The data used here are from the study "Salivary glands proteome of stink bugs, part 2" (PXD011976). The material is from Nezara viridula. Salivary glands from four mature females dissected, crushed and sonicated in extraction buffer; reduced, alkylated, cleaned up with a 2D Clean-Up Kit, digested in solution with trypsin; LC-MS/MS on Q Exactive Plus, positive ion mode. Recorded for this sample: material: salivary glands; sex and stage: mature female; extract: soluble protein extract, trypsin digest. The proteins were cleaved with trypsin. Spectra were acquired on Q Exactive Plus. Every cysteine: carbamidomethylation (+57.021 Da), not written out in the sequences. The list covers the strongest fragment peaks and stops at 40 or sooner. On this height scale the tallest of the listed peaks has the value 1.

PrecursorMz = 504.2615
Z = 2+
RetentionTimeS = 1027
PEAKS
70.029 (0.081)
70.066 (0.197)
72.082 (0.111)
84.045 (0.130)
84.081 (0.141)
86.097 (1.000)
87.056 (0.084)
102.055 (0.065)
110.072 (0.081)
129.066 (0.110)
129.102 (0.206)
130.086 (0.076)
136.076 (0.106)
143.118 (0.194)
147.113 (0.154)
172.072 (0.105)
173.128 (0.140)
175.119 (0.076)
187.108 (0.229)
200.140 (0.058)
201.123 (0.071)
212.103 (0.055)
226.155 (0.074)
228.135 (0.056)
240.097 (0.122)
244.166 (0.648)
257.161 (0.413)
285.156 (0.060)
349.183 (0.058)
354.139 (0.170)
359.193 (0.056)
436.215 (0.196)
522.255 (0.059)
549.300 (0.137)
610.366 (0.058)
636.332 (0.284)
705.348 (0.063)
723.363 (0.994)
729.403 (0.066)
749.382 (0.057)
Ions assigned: 175.12 [y1], 349.18 [y3], 436.22 [y4], 549.30 [y5], 636.33 [y6], 723.36 [y7], 172.07 [b3], 285.16 [b4], 705.35 [y7-H2O], 87.06 [a2], 257.16 [a4], 173.13 [int. IS-CO], 201.12 [int. IS], 228.14 [int. GGI], 86.10 [imm. L/I]
Candidate: GGGISSLSSSR, 99%
Mods: none
Calculated monoisotopic mass: 1006.5043 Da
Explained intensity: 53%
Cleavages seen: 7 of 10
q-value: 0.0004
Measured neutral mass: 1006.508 Da